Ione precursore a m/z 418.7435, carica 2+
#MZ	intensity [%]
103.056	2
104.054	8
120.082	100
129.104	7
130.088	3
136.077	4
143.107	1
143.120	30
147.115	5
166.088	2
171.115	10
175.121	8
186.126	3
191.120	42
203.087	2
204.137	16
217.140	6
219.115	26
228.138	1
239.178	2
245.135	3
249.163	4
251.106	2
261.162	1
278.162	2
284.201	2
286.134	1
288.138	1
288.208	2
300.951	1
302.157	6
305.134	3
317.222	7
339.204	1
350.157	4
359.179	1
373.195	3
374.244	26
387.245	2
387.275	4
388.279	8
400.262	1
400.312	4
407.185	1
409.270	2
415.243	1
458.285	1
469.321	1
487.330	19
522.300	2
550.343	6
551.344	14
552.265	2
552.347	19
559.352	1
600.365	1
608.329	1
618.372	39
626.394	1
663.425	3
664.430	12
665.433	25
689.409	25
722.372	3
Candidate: FAMIGLGK
P(correct): 99%
Monoisotopic mass: 835.4626 Da
Explained intensity: 72%
Bond coverage: 7 of 7
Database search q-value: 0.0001
Precursor neutral mass: 835.472 Da
Residues the ladder does not order: none
Marked peaks:
  147.115 y1+
  204.137 y2+
  317.222 y3+
  374.244 y4+
  487.330 y5+
  618.372 y6+
  689.409 y7+
  219.115 b2+
  350.157 b3+
  129.104 y1-H2O+
  130.088 y1-NH3+
  186.126 y2-H2O+
  191.120 a2+
  143.120 internal-IG-CO
  171.115 internal-IG
  203.087 internal-AM
  217.140 internal-MI-CO
  228.138 internal-GLG
  245.135 internal-MI
  284.201 internal-IGL
  302.157 internal-MIG
  373.195 internal-AMIG
  415.243 internal-MIGL
  104.054 imm(M)
  120.082 imm(F)

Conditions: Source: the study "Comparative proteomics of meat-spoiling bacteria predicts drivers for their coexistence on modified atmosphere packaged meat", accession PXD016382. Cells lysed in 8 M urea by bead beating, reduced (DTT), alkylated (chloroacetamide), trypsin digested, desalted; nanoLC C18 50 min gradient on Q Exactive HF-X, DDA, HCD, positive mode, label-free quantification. Recorded for this sample: material: bacterial cells; medium: meat simulation medium; time: exponential growth phase. The proteins were cleaved with trypsin. Note that the data were acquired on Q Exactive HF-X with HCD fragmentation.